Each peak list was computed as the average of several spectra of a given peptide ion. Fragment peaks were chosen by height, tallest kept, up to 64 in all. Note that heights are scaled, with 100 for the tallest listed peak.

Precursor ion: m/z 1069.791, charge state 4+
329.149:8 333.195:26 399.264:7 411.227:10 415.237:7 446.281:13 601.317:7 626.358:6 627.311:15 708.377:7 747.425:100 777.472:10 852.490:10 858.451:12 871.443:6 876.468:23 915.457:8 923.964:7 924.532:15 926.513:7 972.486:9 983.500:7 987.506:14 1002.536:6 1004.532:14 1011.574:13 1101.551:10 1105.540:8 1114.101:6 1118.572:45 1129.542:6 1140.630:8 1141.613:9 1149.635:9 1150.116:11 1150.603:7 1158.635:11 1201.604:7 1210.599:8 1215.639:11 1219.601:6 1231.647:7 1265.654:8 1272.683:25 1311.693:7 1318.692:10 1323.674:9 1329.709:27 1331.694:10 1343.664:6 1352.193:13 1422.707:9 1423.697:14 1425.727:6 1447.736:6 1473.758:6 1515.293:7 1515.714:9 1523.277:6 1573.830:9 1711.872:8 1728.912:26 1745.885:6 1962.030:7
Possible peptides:
  ATLLQLHFSFNGPFGDTMAEQ(+0.98)LKPLAESINQEPGFLWK	almost certain
Mods: deamidation on Q21 | Chemical formula: C198H295N47O57S | Calculated monoisotopic mass: 4275.1351 Da | Cleavages seen: 24 of 37 | Order not shown by the fragments: A1-L4, Q5-H7, A19-L22, P24-A26, P33-F35, W37-K38
Fragment ions: y2 333.195; b4 399.264; internal-PLAE 411.227; internal-PGFL 415.237; y3 446.281; internal-PGFLW 601.317; y6 747.425; b7 777.472; y7-H2O 858.451; y7 876.468; b17-NH3++ 915.457; b17++ 923.964; b8 924.532; y8-NH3 987.506; y8 1004.532; b9 1011.574; y9-NH3 1101.551; y9 1118.572; b10-H2O 1140.630; b10-NH3 1141.613; y20++ 1150.116; y20++ iso1 1150.603; b10 1158.635; b22-H2O++ 1201.604; b22++ 1210.599; y21++ 1215.639; y10 1231.647; b23-H2O++ 1265.654; b11 1272.683; b12-H2O 1311.693; y11 1318.692; y23++ 1323.674; b12 1329.709; y24-NH3++ 1343.664; y24++ 1352.193; y25++ 1425.727; y12 1447.736; b28++ 1523.277; b14 1573.830; y15-NH3 1711.872; y15 1728.912; b16 1745.885

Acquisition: Taxonomy: Escherichia coli. Fragmentation | HCD.